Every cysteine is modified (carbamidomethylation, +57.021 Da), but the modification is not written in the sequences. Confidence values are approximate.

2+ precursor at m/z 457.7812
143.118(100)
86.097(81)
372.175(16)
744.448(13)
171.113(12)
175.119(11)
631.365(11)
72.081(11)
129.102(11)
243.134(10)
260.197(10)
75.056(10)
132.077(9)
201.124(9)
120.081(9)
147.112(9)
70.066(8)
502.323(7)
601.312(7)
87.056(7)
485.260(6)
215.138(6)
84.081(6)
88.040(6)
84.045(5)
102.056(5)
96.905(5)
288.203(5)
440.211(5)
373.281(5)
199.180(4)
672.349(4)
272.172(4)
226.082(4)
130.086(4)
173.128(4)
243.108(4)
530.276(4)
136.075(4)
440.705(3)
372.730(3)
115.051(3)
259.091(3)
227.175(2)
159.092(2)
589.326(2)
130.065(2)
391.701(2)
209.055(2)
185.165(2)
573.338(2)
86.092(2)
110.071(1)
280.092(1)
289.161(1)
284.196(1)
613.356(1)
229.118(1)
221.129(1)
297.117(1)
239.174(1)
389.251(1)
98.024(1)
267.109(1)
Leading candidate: GILEEILK [98%]
Modifications: none | Elemental formula: C42H75N9O13 | Backbone bonds with an ion: 6 of 7 | From protein: D-3-phosphoglycerate dehydrogenase (NIES30_04010, A0A1U7J8Q2) | Residues the ladder does not order: G1-I2
Annotated peaks: 147.112 = y1, 260.197 = y2, 373.281 = y3, 502.323 = y4, 631.365 = y5, 744.448 = y6, 372.730 = y6^2, 171.113 = b2, 284.196 = b3, 129.102 = y1-H2O, 130.086 = y1-NH3, 613.356 = y5-H2O, 143.118 = a2, 199.180 = internal IL-CO, 215.138 = internal LE-CO, 227.175 = internal IL, 243.134 = internal LE, 259.091 = internal EE, 372.175 = internal LEE, 485.260 = internal ILEE, 84.045 = imm E-H2O, 84.081 = imm K-NH3, 86.097 = imm L/I, 102.056 = imm E

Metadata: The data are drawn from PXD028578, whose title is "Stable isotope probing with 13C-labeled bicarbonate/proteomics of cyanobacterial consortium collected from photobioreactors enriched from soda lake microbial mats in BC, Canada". Sampled organism(s): Phormidium sp. OSCR. The digestion used trypsin. Run on Q Exactive, fragmented with HCD.